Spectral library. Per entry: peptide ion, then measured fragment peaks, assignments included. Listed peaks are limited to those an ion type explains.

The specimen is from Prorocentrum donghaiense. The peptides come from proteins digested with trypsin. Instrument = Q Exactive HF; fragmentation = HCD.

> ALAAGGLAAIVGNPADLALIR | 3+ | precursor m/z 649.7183
115.087	6	internal AA-CO
129.102	11	internal VG-CO
141.102	11	internal PA-CO
143.081	4	internal AA
157.096	5	internal VG
157.133	99	a2
169.097	12	internal PA
175.118	33	y1
185.128	100	b2
185.164	6	internal IV-CO
186.087	5	internal AGG
212.103	11	internal NP
213.160	4	internal IV
228.135	5	internal GGL
242.149	3	internal GLA
256.165	48	b3
257.124	5	internal AAGG
271.140	11	internal VGN
271.176	11	y2-NH3
284.122	18	internal PAD
288.204	4	y2
299.170	10	internal AGGL
299.206	3	a4
313.187	3	internal LAAG
327.203	6	b4
401.288	5	y3
413.250	12	a6
434.764	3	y8^2
441.244	30	b6
468.245	3	internal PADLA
472.324	18	y4
526.331	4	a7
554.331	16	b7
585.409	35	y5
625.367	24	b8
678.396	6	b9-H2O
696.402	24	b9
700.434	37	y6
771.477	20	y7
809.488	5	b10
868.524	81	y8
908.545	4	b11
982.560	14	y9
1039.587	53	y10
1138.655	16	y11
1139.656	17	y11 iso1
1322.767	5	y13
Match confidence: high

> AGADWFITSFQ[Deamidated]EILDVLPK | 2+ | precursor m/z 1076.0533
101.071	4	a2
120.081	23	immonium F
129.066	16	b2
129.102	25	y1-H2O
130.086	7	y1-NH3
147.112	20	y1
159.091	43	immonium W
200.103	17	b3
213.160	4	internal VL
226.154	16	y2-H2O
244.093	13	internal GAD
244.165	100	y2
274.119	7	internal DW-CO
277.118	4	internal FQ[Deamidated]
302.114	26	internal DW
306.160	21	internal WF-CO
315.129	47	b4
334.154	29	internal WF
342.201	4	internal ILD
357.249	34	y3
373.150	4	internal ADW
430.172	11	internal GADW
447.241	4	internal WFI
449.181	19	internal DWF
456.316	25	y4
473.212	29	a5
483.198	5	b5-H2O
493.191	4	internal SFQ[Deamidated]E
501.207	34	b5
571.347	19	y5
620.280	19	a6
630.268	13	b6-H2O
648.276	41	b6
733.360	9	a7
761.359	12	b7
797.510	9	y7
1055.586	9	y9
1202.665	14	y10
1289.700	29	y11
1390.743	49	y12
1503.829	37	y13
1650.903	17	y14
Match confidence: high

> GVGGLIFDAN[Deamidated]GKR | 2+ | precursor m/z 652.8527
120.081	27	immonium F
129.102	100	a2
157.096	16	b2
175.119	49	y1
214.118	9	b3
228.134	28	internal GGL
243.145	8	a4
271.140	14	b4
284.196	3	internal GLI
303.214	3	y2
341.219	6	internal GGLI
356.228	36	a5
360.235	42	y3
384.224	20	b5
475.263	14	y4
546.298	43	y5
661.323	23	y6
808.393	62	y7
921.481	43	y8
1034.573	6	y9
1148.609	16	y11
Match confidence: high